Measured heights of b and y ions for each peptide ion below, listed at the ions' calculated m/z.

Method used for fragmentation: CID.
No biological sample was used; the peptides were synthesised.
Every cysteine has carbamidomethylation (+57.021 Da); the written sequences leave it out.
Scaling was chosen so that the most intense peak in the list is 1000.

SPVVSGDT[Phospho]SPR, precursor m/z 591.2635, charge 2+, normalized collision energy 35
175.12   70 (y1) / 185.09   30 (b2) / 272.17   260 (y2) / 284.16   340 (b3) / 328.13   20 (y5^2+) / 356.64   40 (y6^2+)
359.20   60 (y3) / 383.23   390 (b4) / 400.15   10 (y7^2+) / 470.26   320 (b5) / 499.22   220 (y9^2+) / 527.28   450 (b6)
540.22   290 (y4) / 547.75   240 (y10^2+) / 642.31   140 (b7) / 655.24   110 (y5) / 712.27   530 (y6) / 799.30   1000 (y7)
823.32   30 (b8) / 898.37   490 (y8) / 910.36   30 (b9) / 997.43   110 (y9) / 1007.41   50 (b10)

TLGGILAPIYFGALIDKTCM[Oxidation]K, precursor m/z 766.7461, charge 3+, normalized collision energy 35
329.18   11 (b4) / 442.27   77 (b5) / 555.35   33 (b6) / 626.39   22 (b7) / 836.93   264 (y14^2+) / 872.44   231 (y15^2+)
928.99   439 (y16^2+) / 985.53   77 (y17^2+) / 1014.04   88 (y18^2+) / 1042.55   1000 (y19^2+)

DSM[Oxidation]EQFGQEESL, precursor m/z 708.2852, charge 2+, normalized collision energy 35
219.13   96 (y2) / 348.18   32 (y3) / 350.10   53 (b3) / 477.22   181 (y4) / 479.14   213 (b4) / 605.28   96 (y5)
607.20   691 (b5) / 662.30   681 (y6) / 754.27   724 (b6) / 809.37   1000 (y7) / 811.29   128 (b7) / 937.43   181 (y8)
939.35   319 (b8) / 1066.47   43 (y9) / 1068.39   138 (b9) / 1197.44   298 (b10) / 1284.47   32 (b11)

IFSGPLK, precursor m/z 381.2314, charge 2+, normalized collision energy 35
147.11   40 (y1) / 260.20   60 (y2) / 261.16   470 (b2) / 348.19   90 (b3) / 357.25   130 (y3) / 501.30   1000 (y5)
502.27   260 (b5) / 615.35   70 (b6)

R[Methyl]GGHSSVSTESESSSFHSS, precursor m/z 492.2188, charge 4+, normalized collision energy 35
193.08   50 (y2) / 199.43   90 (b6^3+) / 232.46   10 (b7^3+) / 255.13   20 (b5^2+) / 282.62   20 (y5^2+) / 285.17   10 (b3)
298.65   10 (b6^2+) / 326.14   160 (y6^2+) / 330.14   70 (y3) / 338.17   10 (b10^3+) / 348.18   20 (b7^2+) / 367.18   40 (b11^3+)
369.66   340 (y7^2+) / 391.70   70 (b8^2+) / 410.19   350 (b12^3+) / 422.23   40 (b4) / 434.18   100 (y8^2+) / 439.20   890 (b13^3+)
442.22   60 (b9^2+) / 468.21   390 (b14^3+) / 477.21   680 (y4) / 506.74   550 (b10^2+) / 509.26   10 (b5) / 542.21   30 (y10^2+)
546.24   50 (b16^3+) / 550.26   360 (b11^2+) / 564.24   460 (y5) / 592.74   370 (y11^2+) / 599.25   30 (y18^3+) / 614.78   1000 (b12^2+)
620.94   50 (b18^3+) / 651.27   320 (y6) / 658.30   250 (b13^2+) / 695.36   20 (b7) / 701.81   130 (b14^2+) / 738.31   360 (y7)
745.33   10 (b15^2+) / 772.82   220 (y15^2+) / 867.35   10 (y8)

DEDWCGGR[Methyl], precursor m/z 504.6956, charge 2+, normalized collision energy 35
189.13   70 (y1) / 245.08   390 (b2) / 246.16   80 (y2) / 303.18   480 (y3) / 325.15   30 (y5^2+) / 360.10   400 (b3)
382.66   140 (y6^2+) / 447.18   310 (y7^2+) / 463.21   790 (y4) / 546.18   290 (b4) / 649.29   470 (y5) / 706.21   250 (b5)
763.24   40 (b6) / 764.31   1000 (y6) / 820.26   40 (b7)